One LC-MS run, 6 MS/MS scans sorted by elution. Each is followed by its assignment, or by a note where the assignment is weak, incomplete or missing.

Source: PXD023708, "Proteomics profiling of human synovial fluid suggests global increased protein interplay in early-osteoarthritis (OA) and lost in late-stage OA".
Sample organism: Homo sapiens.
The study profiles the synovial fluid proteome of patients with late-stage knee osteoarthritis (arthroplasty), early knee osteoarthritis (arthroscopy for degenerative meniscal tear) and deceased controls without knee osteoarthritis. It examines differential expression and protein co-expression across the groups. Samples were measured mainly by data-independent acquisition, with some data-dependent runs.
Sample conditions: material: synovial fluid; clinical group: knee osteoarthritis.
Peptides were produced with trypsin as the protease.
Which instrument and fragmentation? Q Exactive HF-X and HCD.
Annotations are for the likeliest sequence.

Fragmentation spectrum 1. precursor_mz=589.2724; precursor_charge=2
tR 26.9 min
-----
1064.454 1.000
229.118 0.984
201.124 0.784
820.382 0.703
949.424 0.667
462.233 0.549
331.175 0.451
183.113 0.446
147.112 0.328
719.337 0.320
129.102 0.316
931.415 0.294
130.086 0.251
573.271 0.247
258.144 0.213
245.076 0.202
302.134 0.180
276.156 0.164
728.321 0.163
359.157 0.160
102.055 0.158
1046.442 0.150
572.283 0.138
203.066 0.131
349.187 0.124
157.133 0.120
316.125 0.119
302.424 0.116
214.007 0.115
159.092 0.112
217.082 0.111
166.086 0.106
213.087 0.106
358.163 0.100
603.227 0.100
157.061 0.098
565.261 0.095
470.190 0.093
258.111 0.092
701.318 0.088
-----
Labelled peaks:
ion	m/z
Imm-E	102.055
y(1)-H2O	129.102
y(1)-NH3	130.086
y(1)	147.112
Imm-W	159.092
a(2)	201.124
int(DE-CO)	217.082
b(2)	229.118
int(DE)	245.076
y(2)-H2O	258.144
y(2)	276.156
b(3)	358.163
int(TEQ)	359.157
y(3)	462.233
y(4)-H2O	572.283
y(4)-NH3	573.271
y(5)-H2O	701.318
y(5)	719.337
y(6)	820.382
y(7)-H2O	931.415
y(7)	949.424
y(8)-H2O	1046.442
y(8)	1064.454
Proposed sequence: LDETEQWEK (0.99)
Monoisotopic mass: 1176.5299 Da
Precursor mass error: +0.3 ppm
Share of listed intensity explained: 75%

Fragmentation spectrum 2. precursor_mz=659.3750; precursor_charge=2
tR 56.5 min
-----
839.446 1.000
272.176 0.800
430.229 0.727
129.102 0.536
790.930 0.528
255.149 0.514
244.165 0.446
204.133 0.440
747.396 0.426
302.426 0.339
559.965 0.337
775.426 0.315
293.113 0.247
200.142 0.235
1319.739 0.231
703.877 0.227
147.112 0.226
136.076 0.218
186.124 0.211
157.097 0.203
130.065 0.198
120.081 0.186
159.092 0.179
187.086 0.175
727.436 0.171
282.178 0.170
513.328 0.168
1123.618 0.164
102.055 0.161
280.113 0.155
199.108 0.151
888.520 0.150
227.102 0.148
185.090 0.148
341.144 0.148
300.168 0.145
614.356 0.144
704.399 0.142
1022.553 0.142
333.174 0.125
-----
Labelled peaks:
ion	m/z
Imm-E	102.055
y(1)-H2O	129.102
Imm-Y	136.076
y(1)	147.112
y(2)-H2O	186.124
y(2)	204.133
b(2)	293.113
y(3)	333.174
y(4)	430.229
y(9)++	513.328
y(6)	614.356
b(5)	704.399
y(7)	727.436
b(6)	775.426
b(7)	888.520
Proposed sequence: YELK[Carbamidomethyl]LAIPEGK (0.70)

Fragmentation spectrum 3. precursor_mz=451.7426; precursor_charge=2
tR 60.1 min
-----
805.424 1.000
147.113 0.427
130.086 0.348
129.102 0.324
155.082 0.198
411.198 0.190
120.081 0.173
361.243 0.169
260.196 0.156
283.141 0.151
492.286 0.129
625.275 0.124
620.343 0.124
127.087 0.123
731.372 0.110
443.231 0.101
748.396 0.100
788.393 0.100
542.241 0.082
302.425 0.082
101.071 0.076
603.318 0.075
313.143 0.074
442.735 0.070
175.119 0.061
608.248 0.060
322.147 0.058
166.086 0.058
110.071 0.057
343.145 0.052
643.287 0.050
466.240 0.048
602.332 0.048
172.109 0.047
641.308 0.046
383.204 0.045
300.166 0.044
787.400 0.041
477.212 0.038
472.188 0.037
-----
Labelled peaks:
ion	m/z
Imm-Q	101.071
a(2)	127.087
y(1)-H2O	129.102
y(1)-NH3	130.086
y(1)	147.113
b(2)	155.082
y(2)	260.196
b(3)	283.141
y(3)	361.243
a(4)	383.204
b(4)	411.198
prec-H2O++	442.735
prec-NH3++	443.231
y(4)	492.286
b(5)	542.241
y(5)-H2O	602.332
y(5)-NH3	603.318
y(5)	620.343
b(6)-H2O	625.275
b(6)	643.287
y(6)-NH3	731.372
y(6)	748.396
y(7)-NH3	788.393
y(7)	805.424
Proposed sequence: PGQQMTLK (0.99)
Monoisotopic mass: 901.4691 Da
Precursor mass error: +1.7 ppm
Share of listed intensity explained: 82%

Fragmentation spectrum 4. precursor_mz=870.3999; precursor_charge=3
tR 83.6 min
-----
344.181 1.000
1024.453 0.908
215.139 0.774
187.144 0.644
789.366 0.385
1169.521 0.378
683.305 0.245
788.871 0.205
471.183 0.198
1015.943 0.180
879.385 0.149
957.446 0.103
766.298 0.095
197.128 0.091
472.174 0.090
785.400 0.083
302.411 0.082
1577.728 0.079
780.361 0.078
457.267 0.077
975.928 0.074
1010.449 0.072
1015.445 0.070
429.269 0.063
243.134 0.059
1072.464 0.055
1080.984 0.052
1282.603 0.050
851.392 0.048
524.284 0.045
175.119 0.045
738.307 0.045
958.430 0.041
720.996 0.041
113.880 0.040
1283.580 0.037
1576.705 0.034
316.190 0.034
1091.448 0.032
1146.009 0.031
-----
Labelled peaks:
ion	m/z
b(4)	471.183
y(7)	738.307
y(8)	851.392
b(15)++	879.385
y(18)-NH3++	1010.449
b(20)++	1146.009
Proposed sequence: GYSYTLQKNNGESWELM[Oxidation]DSAGNK at M+1 (0.50)

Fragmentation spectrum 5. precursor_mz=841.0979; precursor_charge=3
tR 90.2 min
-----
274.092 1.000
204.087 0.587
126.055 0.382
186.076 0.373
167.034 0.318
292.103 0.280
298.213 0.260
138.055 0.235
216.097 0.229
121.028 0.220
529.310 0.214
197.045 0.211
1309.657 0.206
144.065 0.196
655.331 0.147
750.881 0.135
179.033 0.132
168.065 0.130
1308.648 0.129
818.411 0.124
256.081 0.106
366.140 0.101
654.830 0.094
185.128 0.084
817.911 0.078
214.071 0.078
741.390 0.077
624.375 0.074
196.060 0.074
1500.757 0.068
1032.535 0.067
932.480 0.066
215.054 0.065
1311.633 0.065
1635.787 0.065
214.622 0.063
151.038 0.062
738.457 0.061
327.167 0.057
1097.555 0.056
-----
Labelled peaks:
ion	m/z
b(2)	216.097
y(12)++	750.881
y(15)++	932.480
y(17)++	1032.535
y(12)	1500.757
Proposed sequence: TNLESILSYPK[Carbamidomethyl]DFTC[Carbamidomethyl]VHQALK (0.20) or TNLESILSYPKDFTC[Carbamidomethyl]VH[Carbamidomethyl]QALK (0.15)
Same sequence; the site is what is uncertain.

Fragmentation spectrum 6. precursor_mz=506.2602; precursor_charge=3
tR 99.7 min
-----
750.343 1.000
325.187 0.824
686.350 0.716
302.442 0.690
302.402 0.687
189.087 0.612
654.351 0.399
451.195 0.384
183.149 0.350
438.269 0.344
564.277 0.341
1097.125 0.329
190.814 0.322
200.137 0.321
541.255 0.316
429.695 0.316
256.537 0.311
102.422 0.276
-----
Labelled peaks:
ion	m/z
a(2)	189.087
int(PIN)	325.187
int(PINI)	438.269
y(3)	451.195
b(5)	541.255
y(4)	564.277
b(6)	654.351
y(6)	750.343
Proposed sequence: SEPINIIDALEM[Oxidation]R (0.90)
Monoisotopic mass: 1515.7603 Da
Precursor mass error: -1.0 ppm
Share of listed intensity explained: 49%